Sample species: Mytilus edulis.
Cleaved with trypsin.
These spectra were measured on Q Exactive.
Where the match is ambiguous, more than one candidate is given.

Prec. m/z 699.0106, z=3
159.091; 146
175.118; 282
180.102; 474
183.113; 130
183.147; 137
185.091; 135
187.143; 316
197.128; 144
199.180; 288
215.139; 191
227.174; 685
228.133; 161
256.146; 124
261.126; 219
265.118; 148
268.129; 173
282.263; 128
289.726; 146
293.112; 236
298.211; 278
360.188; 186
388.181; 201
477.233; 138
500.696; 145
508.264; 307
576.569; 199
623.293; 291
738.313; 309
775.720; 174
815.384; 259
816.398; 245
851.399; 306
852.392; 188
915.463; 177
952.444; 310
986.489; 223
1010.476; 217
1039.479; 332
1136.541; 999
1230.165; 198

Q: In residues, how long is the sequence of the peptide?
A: 18 residues in total.

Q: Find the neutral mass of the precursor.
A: Using (m/z − 1.00728) × 3, the mass is 2094.010 Da.

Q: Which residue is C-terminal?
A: Arginine, written R.

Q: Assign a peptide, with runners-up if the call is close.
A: EYIASQGPIPSTIDDFWR - 0.99

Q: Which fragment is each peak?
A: y9 (1136.541), y8 (1039.479), int. TI-CO (187.143), y7 (952.444), y5 (738.313), y3 (508.264), y6 (851.399), y4 (623.293), y1 (175.118), b2 (293.112), b3-H2O (388.181), int. TI (215.139), a2 (265.118), imm. W (159.091), int. TI-H2O (197.128), b4 (477.233), int. PS (185.091)

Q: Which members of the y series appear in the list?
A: y1, y3, y4, y5, y6, y7, y8 and y9.

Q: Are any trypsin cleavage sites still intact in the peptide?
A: Zero.

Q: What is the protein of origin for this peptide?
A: PTPRB (MEDL_15261, A0A8S3R0S1), residues 675 to 692 (not unique: other genes encoding it, 1).